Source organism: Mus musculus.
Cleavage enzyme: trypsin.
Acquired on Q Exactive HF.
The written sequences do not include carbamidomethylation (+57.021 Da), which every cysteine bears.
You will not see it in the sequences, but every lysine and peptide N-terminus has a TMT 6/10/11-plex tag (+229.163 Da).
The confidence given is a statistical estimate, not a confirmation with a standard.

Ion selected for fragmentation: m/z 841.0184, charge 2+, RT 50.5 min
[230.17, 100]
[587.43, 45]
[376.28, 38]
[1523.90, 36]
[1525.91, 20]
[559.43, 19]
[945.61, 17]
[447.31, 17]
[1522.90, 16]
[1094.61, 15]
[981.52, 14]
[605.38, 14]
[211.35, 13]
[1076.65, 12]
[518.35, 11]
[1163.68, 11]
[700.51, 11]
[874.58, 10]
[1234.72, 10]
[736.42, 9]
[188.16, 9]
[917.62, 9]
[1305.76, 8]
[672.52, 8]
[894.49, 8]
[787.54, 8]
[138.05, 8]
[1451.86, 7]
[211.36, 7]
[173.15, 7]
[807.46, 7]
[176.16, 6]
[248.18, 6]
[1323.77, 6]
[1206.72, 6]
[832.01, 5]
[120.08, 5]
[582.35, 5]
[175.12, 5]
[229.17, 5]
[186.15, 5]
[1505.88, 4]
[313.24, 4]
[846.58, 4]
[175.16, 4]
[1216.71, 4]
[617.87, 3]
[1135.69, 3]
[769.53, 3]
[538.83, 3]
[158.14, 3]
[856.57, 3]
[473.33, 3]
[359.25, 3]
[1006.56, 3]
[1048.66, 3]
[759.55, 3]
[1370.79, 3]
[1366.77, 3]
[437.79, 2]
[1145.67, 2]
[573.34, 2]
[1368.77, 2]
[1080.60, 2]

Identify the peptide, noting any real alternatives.
KLSSAMSAAK - high, 99%

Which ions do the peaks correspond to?
230.17 [tag ion] | 359.25 [y1-NH3+] | 376.28 [y1+] | 447.31 [y2+] | 518.35 [y3+] | 538.83 [b6++] | 559.43 [a1+] | 573.34 [b7-H2O++] | 582.35 [b7++] | 587.43 [b1+] | 605.38 [y4+] | 617.87 [b8++] | 672.52 [a2+] | 700.51 [b2+] | 736.42 [y5+] | 759.55 [a3+] | 769.53 [b3-H2O+] | 787.54 [b3+] | 807.46 [y6+] | 832.01 [prec-H2O++] | 846.58 [a4+] | 856.57 [b4-H2O+] | 874.58 [b4+] | 894.49 [y7+] | 917.62 [a5+] | 945.61 [b5+] | 981.52 [y8+] | 1048.66 [a6+] | 1076.65 [b6+] | 1094.61 [y9+] | 1135.69 [a7+] | 1145.67 [b7-H2O+] | 1163.68 [b7+] | 1206.72 [a8+] | 1216.71 [b8-H2O+] | 1234.72 [b8+] | 1305.76 [b9+]

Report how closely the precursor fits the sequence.
The error is +0.6 ppm, given a calculated m/z of 841.0179.